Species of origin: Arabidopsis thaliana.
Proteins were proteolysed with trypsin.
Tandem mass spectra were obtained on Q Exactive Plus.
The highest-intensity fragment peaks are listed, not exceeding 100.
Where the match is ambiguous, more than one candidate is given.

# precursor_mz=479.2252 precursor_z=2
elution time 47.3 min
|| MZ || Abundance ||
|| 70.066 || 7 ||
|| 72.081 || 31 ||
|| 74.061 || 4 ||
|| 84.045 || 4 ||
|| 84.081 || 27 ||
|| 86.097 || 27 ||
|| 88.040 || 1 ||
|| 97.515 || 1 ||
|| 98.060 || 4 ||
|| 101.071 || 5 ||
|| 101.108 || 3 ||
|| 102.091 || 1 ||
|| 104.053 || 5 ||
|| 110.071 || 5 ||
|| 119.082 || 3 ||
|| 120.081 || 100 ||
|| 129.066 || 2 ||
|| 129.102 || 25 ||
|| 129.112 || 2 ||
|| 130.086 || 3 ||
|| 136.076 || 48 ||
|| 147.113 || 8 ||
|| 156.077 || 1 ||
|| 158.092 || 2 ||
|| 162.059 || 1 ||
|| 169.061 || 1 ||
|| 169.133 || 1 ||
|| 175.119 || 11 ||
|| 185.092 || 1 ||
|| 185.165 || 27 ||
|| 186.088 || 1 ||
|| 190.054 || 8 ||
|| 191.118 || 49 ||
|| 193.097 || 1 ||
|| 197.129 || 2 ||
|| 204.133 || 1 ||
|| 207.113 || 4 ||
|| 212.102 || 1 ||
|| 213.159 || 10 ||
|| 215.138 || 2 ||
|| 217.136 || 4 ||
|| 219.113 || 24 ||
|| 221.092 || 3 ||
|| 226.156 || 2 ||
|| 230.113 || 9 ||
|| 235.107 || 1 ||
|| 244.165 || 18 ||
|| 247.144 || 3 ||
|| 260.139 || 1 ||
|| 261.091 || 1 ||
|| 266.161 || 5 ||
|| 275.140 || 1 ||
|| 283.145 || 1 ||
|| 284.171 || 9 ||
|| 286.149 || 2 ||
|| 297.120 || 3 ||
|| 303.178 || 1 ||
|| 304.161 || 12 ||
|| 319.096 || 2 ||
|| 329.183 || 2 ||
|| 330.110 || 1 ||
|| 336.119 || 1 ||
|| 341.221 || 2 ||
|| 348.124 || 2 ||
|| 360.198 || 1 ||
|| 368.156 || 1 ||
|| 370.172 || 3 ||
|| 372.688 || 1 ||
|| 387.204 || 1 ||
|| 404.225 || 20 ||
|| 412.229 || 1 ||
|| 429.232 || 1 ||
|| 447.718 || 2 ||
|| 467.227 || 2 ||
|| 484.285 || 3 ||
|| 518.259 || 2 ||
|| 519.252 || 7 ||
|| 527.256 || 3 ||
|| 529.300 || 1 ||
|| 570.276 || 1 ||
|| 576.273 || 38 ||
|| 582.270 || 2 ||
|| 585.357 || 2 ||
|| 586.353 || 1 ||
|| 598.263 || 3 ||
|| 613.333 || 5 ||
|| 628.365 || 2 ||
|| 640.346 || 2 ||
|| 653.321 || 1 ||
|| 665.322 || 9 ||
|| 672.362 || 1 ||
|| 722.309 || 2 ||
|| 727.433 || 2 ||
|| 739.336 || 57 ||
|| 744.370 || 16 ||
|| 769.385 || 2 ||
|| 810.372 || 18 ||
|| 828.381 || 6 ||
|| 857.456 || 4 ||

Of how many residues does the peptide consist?
The peptide has 8 residues.

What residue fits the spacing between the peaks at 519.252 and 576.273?
The gap comes to 57.021. The residue that fits is glycine (G), residue mass 57.021.

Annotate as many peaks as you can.
175.119 y1; 303.178 y2; 404.225 y3; 519.252 y4; 576.273 y5; 739.336 y6; 370.172 y6 2+; 810.372 y7; 219.113 b2; 158.092 y1-NH3; 286.149 y2-NH3; 722.309 y6-NH3; 191.118 a2; 193.097 int. YG-CO; 207.113 int. AY-CO; 212.102 int. TQ-H2O; 221.092 int. YG; 230.113 int. TQ; 235.107 int. AY; 336.119 int. YGD; 74.061 imm T; 84.045 imm Q-NH3; 88.040 imm D; 101.071 imm Q; 120.081 imm F; 129.112 imm R; 136.076 imm Y

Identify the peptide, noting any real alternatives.
FAYGDTQR, high, 99%